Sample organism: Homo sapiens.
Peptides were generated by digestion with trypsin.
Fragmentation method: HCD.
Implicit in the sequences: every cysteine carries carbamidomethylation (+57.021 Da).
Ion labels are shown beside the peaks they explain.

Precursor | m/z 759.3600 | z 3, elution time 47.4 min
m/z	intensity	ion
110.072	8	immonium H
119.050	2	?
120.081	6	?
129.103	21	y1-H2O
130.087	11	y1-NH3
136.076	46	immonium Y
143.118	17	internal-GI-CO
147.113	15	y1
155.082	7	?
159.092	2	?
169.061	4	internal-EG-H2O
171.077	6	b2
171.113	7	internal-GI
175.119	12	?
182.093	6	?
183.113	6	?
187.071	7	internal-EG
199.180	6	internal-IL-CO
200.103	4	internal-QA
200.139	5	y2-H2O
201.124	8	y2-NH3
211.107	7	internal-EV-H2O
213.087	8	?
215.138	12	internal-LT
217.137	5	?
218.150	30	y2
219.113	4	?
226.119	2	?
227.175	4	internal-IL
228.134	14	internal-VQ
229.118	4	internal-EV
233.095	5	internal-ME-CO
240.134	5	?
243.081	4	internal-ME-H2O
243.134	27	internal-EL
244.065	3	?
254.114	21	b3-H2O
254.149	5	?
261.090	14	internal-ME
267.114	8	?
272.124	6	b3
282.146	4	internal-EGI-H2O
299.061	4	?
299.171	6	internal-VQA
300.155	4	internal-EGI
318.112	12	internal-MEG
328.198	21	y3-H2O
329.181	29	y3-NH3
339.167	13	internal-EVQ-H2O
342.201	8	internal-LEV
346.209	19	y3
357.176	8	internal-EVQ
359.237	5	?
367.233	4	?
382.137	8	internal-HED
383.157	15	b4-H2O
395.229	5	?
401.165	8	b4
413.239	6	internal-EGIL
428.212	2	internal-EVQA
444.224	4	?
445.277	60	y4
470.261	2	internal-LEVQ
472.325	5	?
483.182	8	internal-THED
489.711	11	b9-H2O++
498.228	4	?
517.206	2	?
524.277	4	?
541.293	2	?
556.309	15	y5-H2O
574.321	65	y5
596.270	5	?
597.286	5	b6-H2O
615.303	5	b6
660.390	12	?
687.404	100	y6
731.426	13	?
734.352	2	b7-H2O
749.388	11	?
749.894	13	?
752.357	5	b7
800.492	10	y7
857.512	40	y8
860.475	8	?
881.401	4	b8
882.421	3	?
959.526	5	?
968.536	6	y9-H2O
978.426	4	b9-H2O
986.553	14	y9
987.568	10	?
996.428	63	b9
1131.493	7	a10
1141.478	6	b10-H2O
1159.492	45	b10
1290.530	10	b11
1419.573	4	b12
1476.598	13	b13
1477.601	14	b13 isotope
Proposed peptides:
  (+42.01)-GATELTHEDYMEGILEVQAK 0.99
Error: -4.2 ppm | Backbone bonds with an ion: 17 of 19 | Observed mass: 2275.058 Da